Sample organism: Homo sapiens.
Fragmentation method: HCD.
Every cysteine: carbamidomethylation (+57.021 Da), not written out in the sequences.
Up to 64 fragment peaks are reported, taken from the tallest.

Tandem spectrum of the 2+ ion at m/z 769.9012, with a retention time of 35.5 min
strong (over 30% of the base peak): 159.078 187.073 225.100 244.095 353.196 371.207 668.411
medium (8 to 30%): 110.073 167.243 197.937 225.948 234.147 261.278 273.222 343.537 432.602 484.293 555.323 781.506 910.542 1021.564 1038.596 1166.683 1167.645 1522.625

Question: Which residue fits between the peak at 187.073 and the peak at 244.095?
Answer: The match is glycine (G): gap 57.022, residue mass 57.021.

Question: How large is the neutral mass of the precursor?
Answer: 1537.788 Da, i.e. (m/z − 1.00728) × 2.

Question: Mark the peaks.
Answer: 110.073: imm(H), 159.078: a2, 187.073: b2, 225.100: int. HS, 234.147: y2, 244.095: b3, 353.196: y3-H2O, 371.207: y3, 484.293: y4, 555.323: y10++, 668.411: y6, 781.506: y7, 910.542: y8, 1021.564: y9-NH3, 1038.596: y9

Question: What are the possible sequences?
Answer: DAGEGAQELALLHSK
Confidence: secure, 99%
Not ruled out: none

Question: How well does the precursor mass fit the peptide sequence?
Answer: From the calculated m/z, 769.8941, an error of +9.2 ppm follows.

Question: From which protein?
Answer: Nectin-4 (NECTIN4, Q96NY8), residues 71 to 85.

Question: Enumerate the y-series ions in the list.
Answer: y2, y3, y4, y6, y7, y8, y9 and y10.